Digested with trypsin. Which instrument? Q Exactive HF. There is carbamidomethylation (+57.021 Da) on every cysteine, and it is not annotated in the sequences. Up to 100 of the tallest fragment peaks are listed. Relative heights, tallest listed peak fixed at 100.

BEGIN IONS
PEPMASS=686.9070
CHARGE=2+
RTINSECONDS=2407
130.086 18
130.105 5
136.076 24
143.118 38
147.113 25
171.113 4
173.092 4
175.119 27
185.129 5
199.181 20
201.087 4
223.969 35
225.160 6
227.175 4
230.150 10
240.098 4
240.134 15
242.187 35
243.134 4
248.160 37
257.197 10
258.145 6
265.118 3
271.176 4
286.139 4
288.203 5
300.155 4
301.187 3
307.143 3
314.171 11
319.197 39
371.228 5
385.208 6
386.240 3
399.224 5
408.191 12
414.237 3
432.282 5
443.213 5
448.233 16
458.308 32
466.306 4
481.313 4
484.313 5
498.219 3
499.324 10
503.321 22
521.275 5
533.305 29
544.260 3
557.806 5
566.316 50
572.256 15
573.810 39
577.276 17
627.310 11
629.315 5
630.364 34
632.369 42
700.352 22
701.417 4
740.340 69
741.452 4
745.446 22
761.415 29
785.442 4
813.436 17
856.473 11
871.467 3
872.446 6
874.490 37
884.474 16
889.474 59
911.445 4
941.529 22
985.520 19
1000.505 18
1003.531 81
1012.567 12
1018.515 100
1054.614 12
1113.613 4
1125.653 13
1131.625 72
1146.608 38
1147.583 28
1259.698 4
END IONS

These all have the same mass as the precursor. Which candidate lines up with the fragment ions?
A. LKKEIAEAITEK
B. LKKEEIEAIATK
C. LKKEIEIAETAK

Option B, LKKEEIEAIATK. Counting the matched b and y ions gives 10 for A, 18 for B and 16 for C.

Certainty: secure, 99%
Fragment ions:
m/z 130.086: y1-NH3
m/z 147.113: y1
m/z 173.092: AT internal
m/z 185.129: AI internal
m/z 201.087: EA internal
m/z 225.160: b2-NH3
m/z 230.150: y2-H2O
m/z 240.134: KE-H2O internal
m/z 242.187: b2
m/z 243.134: EI internal
m/z 248.160: y2
m/z 257.197: KK internal
m/z 258.145: KE internal
m/z 301.187: y3-H2O
m/z 314.171: IEA internal
m/z 319.197: y3
m/z 371.228: b6++
m/z 385.208: EAIA internal
m/z 386.240: KKE internal
m/z 432.282: y4
m/z 443.213: EIEA internal
m/z 481.313: b4-H2O
m/z 499.324: b4
m/z 503.321: y5
m/z 557.806: y10-NH3++
m/z 566.316: y10++
m/z 630.364: y11++
m/z 741.452: b6
m/z 745.446: y7
m/z 856.473: y8-H2O
m/z 874.490: y8
m/z 941.529: b8
m/z 985.520: y9-H2O
m/z 1003.531: y9
m/z 1054.614: b9
m/z 1113.613: y10-H2O
m/z 1125.653: b10
m/z 1131.625: y10